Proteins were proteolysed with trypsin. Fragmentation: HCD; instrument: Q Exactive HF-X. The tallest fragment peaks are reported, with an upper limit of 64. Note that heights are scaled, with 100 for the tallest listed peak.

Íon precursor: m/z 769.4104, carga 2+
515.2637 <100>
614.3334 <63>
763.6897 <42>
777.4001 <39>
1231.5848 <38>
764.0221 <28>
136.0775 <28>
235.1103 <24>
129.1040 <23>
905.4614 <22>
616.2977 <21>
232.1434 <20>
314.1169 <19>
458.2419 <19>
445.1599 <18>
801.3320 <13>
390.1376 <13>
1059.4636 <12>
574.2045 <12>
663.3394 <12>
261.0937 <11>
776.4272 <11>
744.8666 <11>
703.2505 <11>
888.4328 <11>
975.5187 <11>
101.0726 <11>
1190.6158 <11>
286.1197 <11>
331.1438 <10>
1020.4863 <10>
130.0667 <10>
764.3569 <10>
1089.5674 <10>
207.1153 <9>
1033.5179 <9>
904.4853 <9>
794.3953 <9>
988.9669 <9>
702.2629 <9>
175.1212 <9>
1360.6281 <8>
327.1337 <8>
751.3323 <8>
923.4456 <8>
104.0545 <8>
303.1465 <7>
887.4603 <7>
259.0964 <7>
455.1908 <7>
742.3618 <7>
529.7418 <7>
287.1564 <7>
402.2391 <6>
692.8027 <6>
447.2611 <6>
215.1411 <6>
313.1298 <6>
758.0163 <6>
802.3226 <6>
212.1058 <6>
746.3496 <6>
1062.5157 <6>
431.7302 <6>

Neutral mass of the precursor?
It comes to 1536.806 Da, via (m/z − 1.00728) × 2.

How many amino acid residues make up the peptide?
Number of residues: 14.

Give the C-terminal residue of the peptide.
Lysine (K).

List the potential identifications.
YALTNAQLTDAQTK
Probability correct: 0.99

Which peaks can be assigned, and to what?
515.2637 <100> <?>
614.3334 <63> <?>
763.6897 <42> <?>
777.4001 <39> <?>
1231.5848 <38> <?>
764.0221 <28> <?>
136.0775 <28> <imm(Y)>
235.1103 <24> <b2>
129.1040 <23> <y1-H2O>
905.4614 <22> <?>
616.2977 <21> <?>
232.1434 <20> <?>
314.1169 <19> <?>
458.2419 <19> <?>
445.1599 <18> <?>
801.3320 <13> <?>
390.1376 <13> <?>
1059.4636 <12> <?>
574.2045 <12> <?>
663.3394 <12> <y6>
261.0937 <11> <?>
776.4272 <11> <y7>
744.8666 <11> <?>
703.2505 <11> <?>
888.4328 <11> <?>
975.5187 <11> <y9>
101.0726 <11> <imm(Q)>
1190.6158 <11> <y11>
286.1197 <11> <?>
331.1438 <10> <?>
1020.4863 <10> <?>
130.0667 <10> <?>
764.3569 <10> <?>
1089.5674 <10> <y10>
207.1153 <9> <a2>
1033.5179 <9> <?>
904.4853 <9> <y8>
794.3953 <9> <?>
988.9669 <9> <?>
702.2629 <9> <?>
175.1212 <9> <?>
1360.6281 <8> <?>
327.1337 <8> <?>
751.3323 <8> <?>
923.4456 <8> <?>
104.0545 <8> <?>
303.1465 <7> <?>
887.4603 <7> <y8-NH3>
259.0964 <7> <?>
455.1908 <7> <?>
742.3618 <7> <?>
529.7418 <7> <?>
287.1564 <7> <?>
402.2391 <6> <?>
692.8027 <6> <?>
447.2611 <6> <y4>
215.1411 <6> <?>
313.1298 <6> <?>
758.0163 <6> <?>
802.3226 <6> <?>
212.1058 <6> <?>
746.3496 <6> <?>
1062.5157 <6> <?>
431.7302 <6> <?>
Apparently also in the isolation window: QWM[+15.9949]EEVKEPNDQYVGPEGR, charge 3, m/z 769.69; its peaks: y1 = 175.1212, y2 = 232.1434, y4 = 458.2419, y5 = 515.2637, y6 = 614.3334, y7 = 777.4001, y8 = 905.4614, y9 = 1020.4863, y11 = 1231.5848, y12 = 1360.6281